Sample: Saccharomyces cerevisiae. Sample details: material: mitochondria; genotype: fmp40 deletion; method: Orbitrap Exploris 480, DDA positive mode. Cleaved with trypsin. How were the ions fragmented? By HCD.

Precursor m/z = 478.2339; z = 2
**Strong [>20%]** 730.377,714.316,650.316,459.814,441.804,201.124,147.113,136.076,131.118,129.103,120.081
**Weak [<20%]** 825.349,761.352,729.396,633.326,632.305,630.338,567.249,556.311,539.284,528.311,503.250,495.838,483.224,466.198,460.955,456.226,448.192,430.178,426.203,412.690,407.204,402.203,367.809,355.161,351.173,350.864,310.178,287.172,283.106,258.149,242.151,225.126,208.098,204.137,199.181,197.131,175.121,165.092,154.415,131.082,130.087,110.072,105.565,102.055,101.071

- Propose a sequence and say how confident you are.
  LQFTDM[Oxidation]GK [99%]

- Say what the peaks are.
  101.071 is Imm-Q, 120.081 is Imm-F, 129.103 is y1-18, 130.087 is y1-17, 147.113 is y1, 204.137 is y2, 225.126 is b2-17, 242.151 is b2, 287.172 is y3-64, 351.173 is y3, 402.203 is y4-64, 412.690 is y7-18(2+), 448.192 is y4-18, 466.198 is y4, 503.250 is y5-64, 567.249 is y5, 650.316 is y6-64, 714.316 is y6, 825.349 is y7-17

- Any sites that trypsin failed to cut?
  Missed cleavages: none.

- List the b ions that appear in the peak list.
  b2.